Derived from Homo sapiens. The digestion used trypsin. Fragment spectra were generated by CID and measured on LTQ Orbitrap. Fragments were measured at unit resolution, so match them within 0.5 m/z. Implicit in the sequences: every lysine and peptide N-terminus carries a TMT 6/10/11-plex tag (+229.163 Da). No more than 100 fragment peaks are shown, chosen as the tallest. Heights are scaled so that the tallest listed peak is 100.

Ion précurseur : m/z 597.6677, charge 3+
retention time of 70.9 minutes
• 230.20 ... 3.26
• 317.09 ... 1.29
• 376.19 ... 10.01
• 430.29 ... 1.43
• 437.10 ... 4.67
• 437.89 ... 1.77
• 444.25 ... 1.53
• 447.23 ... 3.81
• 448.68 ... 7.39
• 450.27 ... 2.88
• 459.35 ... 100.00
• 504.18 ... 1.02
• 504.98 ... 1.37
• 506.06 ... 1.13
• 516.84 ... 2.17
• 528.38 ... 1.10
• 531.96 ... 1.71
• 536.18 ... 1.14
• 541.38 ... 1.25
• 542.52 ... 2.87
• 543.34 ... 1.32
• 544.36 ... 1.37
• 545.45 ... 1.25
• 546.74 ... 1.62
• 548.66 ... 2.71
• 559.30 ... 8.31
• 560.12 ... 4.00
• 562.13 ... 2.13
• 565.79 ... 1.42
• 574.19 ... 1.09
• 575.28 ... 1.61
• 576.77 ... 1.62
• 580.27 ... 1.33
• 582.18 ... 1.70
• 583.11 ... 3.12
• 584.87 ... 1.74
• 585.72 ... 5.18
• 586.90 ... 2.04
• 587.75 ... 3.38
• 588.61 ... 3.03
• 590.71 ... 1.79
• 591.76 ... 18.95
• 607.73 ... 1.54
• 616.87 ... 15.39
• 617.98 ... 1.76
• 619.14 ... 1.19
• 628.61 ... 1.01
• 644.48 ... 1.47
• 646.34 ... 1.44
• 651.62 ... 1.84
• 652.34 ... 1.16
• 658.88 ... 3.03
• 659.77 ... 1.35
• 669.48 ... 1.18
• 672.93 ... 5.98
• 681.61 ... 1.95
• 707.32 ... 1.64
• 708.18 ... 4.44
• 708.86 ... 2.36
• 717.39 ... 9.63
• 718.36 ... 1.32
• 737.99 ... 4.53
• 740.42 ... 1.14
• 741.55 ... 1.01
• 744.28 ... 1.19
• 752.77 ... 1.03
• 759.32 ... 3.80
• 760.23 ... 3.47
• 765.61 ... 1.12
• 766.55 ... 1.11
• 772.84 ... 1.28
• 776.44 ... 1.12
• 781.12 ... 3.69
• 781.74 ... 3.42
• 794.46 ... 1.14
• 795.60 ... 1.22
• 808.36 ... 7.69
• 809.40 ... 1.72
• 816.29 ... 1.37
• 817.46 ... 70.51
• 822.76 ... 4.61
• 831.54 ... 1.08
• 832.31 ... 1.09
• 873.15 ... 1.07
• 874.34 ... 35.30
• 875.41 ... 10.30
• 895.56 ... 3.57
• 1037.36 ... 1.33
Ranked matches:
1) SLESLDTSLFAK, carrying a sodium ion in place of a proton (+21.982 Da) at an undetermined site (90%)
Protein: Splicing factor 3A subunit 3 (SF3A3, Q12874)
Residues: 292-303
Organism: Homo sapiens
Matched peaks:
ion	m/z
y1	376.19
y2	447.23
y7^2	516.84
b3	559.30
b3 13C	560.12
parent-H2O^3	591.76
y9^2	616.87
y11^2	737.99
b5	759.32
y6	895.56